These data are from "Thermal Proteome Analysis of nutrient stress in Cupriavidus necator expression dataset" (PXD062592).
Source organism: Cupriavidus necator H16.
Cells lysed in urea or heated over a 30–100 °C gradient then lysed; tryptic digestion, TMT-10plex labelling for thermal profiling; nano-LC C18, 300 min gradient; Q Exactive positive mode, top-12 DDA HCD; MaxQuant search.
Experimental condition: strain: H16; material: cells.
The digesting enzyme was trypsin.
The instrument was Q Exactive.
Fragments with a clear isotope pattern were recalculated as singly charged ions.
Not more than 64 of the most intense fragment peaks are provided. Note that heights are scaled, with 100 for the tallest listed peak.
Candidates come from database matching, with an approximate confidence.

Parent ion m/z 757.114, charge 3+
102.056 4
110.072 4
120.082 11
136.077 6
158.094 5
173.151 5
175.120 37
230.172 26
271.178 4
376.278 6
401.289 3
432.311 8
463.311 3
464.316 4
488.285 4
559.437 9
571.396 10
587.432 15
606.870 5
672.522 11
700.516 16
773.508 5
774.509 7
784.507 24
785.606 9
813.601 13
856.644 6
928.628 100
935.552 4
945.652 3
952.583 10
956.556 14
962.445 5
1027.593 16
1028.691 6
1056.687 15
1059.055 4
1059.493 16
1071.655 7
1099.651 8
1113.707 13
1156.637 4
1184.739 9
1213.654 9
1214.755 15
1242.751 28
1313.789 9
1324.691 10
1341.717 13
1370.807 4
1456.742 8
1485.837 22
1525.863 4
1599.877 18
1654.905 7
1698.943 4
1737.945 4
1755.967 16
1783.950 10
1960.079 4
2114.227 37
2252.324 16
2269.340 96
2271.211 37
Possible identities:
* (tmt)-K(tmt)LLDQGQ(deam)AGDNVGLLLR (99%)
Modifications: a TMT 6/10/11-plex tag on the N-terminus, a TMT 6/10/11-plex tag on K1 and deamidation on Q7 | Monoisotopic mass: 2268.3207 Da | Explained intensity: 70% | Bonds covered: 15 of 16 | Source protein: Elongation factor Tu (tuf1, Q0K5Z9) | Protein positions: 266-282 | Species: Cupriavidus necator | Measured neutral mass: 2268.320 Da | Residues the ladder does not order: none
Fragment ions:
175.120,y1
401.289,y3
571.396,y5
784.507,y7
956.556,y9
1027.593,y10
1156.637,y11
1213.654,y12
1341.717,y13
1456.742,y14
587.432,b1
700.516,b2
813.601,b3
928.628,b4
1056.687,b5
1113.707,b6
1242.751,b7
1313.789,b8
1370.807,b9
1485.837,b10
1599.877,b11
1698.943,b12
1755.967,b13
158.094,y1-NH3
271.178,y2-NH3
1324.691,y13-NH3
1737.945,b13-H2O
559.437,a1
672.522,a2
785.606,a3
1028.691,a5
1214.755,a7
2269.340,prec
230.172,cleaved tag